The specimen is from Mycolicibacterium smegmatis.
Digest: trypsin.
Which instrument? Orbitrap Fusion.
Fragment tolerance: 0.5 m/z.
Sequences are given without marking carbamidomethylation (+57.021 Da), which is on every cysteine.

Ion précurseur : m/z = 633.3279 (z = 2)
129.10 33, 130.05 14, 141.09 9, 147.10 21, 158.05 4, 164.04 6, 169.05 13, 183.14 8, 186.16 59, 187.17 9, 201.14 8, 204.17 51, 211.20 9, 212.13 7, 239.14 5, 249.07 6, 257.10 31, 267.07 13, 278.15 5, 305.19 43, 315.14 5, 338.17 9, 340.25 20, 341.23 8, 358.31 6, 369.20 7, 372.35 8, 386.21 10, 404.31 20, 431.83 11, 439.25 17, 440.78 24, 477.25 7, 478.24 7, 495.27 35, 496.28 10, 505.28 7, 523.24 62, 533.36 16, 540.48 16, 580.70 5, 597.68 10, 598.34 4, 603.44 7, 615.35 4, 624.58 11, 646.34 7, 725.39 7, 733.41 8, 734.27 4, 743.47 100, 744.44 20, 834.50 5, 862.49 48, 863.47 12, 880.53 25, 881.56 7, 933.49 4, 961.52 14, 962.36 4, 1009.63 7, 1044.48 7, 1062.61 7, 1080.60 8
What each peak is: {"y1 +K": 147.10, "y2 +G": 204.17, "y3 +T": 305.19, "y4 +V": 404.31, "y5 +E": 533.36, "y6 +I": 646.34, "y7 +P": 743.47, "y7²⁺": 372.35, "y8 +H": 880.53, "y8²⁺": 440.78, "y9 +E": 1009.63, "y10 +A": 1080.60, "b2 +AN": 186.16, "b3 +A": 257.10, "b4 +E": 386.21, "b5 +H": 523.24, "b7 +PI": 733.41, "b8 +E": 862.49, "b9 +V": 961.52, "y1-H2O": 129.10, "y7-H2O": 725.39, "b2-NH3": 169.05, "b3-H2O": 239.14, "b4-NH3": 369.20, "b6-NH3": 603.44, "b10-H2O": 1044.48, "a2": 158.05, "a4": 358.31, "a5": 495.27, "a8": 834.50, "a9": 933.49, "b8²⁺ or y8-H2O²⁺": 431.83, "prec-H2O²⁺": 624.58, "b7 M+1": 734.27, "y7 M+1": 744.44, "y8 M+1": 881.56, "b9 M+1": 962.36}
Possible peptides:
1. ANAEHPIEVTGK (confidence 0.99)
Modifications: none | Elemental formula: C54H88N16O19 | Monoisotopic mass: 1264.6412 Da | Precursor mass error: +0.1 ppm | Backbone bonds with an ion: 10 of 11 | Order taken from the database: A1-N2